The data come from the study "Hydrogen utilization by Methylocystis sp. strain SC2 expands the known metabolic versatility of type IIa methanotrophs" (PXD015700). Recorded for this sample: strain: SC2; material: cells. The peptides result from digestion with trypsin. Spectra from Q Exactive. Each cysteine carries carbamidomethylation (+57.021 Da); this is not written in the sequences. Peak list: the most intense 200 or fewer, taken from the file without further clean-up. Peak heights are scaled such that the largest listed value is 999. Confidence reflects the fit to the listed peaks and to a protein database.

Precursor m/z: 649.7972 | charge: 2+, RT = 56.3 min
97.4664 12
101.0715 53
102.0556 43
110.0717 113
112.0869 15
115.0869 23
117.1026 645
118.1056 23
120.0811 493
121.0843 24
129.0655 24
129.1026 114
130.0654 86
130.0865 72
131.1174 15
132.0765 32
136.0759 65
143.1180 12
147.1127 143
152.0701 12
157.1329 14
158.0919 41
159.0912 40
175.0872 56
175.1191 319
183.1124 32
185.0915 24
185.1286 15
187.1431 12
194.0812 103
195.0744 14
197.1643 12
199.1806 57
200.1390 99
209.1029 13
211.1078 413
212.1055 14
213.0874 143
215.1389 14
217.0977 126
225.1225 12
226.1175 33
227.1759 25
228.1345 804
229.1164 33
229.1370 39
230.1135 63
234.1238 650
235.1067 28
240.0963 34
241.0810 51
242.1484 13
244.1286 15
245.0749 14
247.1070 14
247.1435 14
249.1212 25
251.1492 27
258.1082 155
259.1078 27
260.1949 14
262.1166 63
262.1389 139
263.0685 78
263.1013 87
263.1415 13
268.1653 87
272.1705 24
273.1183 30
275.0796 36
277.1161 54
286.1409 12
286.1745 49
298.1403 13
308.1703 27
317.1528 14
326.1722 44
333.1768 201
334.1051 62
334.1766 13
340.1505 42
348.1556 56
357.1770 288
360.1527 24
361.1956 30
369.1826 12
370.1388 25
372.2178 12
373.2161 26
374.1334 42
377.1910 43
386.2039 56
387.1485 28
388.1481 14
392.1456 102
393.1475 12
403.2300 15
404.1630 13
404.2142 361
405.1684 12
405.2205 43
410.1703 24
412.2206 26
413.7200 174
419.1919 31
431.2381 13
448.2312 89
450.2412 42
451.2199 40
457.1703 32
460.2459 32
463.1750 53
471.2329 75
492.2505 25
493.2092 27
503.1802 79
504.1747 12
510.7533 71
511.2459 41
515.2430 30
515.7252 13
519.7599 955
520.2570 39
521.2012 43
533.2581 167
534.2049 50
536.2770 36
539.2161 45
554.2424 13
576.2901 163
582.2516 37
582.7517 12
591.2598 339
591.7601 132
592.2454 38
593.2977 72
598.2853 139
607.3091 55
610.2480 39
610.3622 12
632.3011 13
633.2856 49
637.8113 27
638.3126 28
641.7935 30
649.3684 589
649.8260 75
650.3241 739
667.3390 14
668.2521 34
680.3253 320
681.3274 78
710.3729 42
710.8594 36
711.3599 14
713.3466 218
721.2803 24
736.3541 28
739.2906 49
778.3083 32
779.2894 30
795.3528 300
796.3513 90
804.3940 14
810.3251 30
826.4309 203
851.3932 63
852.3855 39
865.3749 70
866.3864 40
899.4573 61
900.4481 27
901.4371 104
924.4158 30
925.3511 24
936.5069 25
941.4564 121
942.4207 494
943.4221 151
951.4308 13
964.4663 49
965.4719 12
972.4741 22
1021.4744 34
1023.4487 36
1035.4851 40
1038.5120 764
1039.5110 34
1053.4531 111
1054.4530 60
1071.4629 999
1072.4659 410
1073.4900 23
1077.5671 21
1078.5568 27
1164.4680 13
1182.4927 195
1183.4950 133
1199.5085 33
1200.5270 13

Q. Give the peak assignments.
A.
- imm(Q), 101.07
- imm(E), 102.06
- imm(F), 120.08
- imm(F) isotope, 121.08
- y1-H2O, 129.10
- y1-NH3, 130.09
- y1, 147.11
- a2, 200.14
- b2-NH3, 211.11
- b2, 228.13
- b2 isotope, 229.14
- int. QE-CO, 230.11
- int. FD-CO, 235.11
- int. QE-H2O, 240.10
- y2-H2O, 244.13
- int. EF-CO, 249.12
- int. QE, 258.11
- int. EF-H2O, 259.11
- y2, 262.14
- int. FD, 263.10
- y2 isotope, 263.14
- int. EF, 277.12
- y3, 333.18
- y3 isotope, 334.18
- b3-NH3, 340.15
- int. FEA, 348.16
- b3, 357.18
- int. EFD-H2O, 374.13
- y4-H2O, 386.20
- int. EAAD, 387.15
- int. EAAD isotope, 388.15
- int. EFD, 392.15
- int. EFD isotope, 393.15
- y4, 404.21
- y4 isotope, 405.22
- int. FDF, 410.17
- int. FEAA, 419.19
- y5-H2O, 515.24
- y5, 533.26
- int. EFDF, 539.22
- y10-H2O++, 591.26
- y10-H2O++ isotope, 591.76
- y6, 680.33
- y6 isotope, 681.33
- y7, 795.35
- y7 isotope, 796.35
- y8-H2O, 924.42
- y8, 942.42
- y8 isotope, 943.42
- y9-H2O, 1053.45
- y9-H2O isotope, 1054.45
- y9, 1071.46
- y9 isotope, 1072.47
- y10-NH3, 1182.49
- y10-NH3 isotope, 1183.50

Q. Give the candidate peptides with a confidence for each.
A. VQEFDFEAADK (prob. 99%)

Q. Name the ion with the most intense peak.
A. The identity of the m/z 1071.4629 peak is y9: the last 9 residues (EFDFEAADK), charge 1+.